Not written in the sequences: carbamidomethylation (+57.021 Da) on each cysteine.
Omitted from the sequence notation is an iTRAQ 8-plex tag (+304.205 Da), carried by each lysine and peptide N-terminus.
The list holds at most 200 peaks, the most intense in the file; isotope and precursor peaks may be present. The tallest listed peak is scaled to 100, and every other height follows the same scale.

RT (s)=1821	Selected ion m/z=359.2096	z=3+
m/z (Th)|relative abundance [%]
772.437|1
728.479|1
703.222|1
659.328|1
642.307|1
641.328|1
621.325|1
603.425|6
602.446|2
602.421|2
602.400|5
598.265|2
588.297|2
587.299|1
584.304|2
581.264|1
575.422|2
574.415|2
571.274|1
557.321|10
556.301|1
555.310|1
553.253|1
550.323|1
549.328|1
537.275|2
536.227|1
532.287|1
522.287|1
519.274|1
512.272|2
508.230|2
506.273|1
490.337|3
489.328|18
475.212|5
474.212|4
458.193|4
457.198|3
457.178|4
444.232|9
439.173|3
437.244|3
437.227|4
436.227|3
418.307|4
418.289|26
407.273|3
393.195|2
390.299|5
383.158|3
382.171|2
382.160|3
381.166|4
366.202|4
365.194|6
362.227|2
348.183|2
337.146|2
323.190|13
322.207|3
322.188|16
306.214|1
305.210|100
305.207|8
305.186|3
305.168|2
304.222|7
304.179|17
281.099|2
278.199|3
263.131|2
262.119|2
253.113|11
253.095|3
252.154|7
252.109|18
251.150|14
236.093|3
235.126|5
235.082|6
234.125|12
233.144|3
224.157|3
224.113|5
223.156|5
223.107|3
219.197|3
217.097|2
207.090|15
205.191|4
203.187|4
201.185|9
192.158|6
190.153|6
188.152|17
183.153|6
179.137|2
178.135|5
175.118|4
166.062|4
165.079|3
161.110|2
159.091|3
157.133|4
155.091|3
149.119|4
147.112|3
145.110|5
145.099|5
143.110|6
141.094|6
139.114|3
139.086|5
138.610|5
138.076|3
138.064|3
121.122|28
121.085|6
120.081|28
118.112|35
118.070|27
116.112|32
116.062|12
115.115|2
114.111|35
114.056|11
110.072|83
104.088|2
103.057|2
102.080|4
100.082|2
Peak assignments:
223.107: y2 +FG
337.146: y3 +N
474.212: y4 +H
587.299: y5 +L
418.289: b1 +L
489.328: b2 +A
602.421: b3 +L
457.178: y4-NH3
390.299: a1
574.415: a3
322.188: internal-ALH
365.194: internal-LHN
436.227: internal-ALHN
110.072: H immonium
305.210: cleaved tag
114.111: reporter
115.115: reporter
116.112: reporter
118.112: reporter
121.122: reporter
306.214: cleaved tag iso1
Candidate sequences: {"LALHNFG": "95%"}
Mods: only the fixed ones; Formula: C43[13C]7H78N13[15N]O12; Theoretical neutral mass: 1074.6129 Da; Precursor mass error: -5.5 ppm; Bond coverage: 5 of 6; Organism: Felis catus; Observed mass: 1074.607 Da

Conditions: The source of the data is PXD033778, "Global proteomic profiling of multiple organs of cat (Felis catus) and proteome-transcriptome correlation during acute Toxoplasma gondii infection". Material from Felis catus was analysed. Conditions of this sample: time: 7 days post-infection. Proteins were cut into peptides with trypsin. Spectrometer: TripleTOF 5600.